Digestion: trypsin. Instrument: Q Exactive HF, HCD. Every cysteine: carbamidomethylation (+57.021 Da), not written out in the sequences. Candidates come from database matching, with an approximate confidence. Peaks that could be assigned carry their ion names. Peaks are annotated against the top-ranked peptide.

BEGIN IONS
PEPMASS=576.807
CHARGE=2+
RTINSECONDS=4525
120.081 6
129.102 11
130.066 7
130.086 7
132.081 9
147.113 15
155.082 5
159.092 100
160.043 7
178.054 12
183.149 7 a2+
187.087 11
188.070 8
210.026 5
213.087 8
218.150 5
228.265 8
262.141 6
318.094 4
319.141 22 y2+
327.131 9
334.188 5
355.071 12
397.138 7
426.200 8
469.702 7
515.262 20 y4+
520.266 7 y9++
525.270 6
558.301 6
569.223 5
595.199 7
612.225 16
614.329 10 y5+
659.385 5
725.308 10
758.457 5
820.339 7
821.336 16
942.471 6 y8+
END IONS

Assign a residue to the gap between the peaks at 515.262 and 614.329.
The separation is 99.067, consistent with valine (V) at residue mass 99.068.

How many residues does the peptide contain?
Residues: 10.

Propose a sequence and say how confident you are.
LPDNVVPVHY (very strong, 99%)

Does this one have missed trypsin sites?
The peptide contains none.

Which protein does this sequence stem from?
Puromycin-sensitive aminopeptidase-like protein (LOC112454655, A0A6J1PQD4, Temnothorax curvispinosus), residues 42 to 51 (shared; other genes: 1).

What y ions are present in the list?
y2, y4, y5, y8 and y9.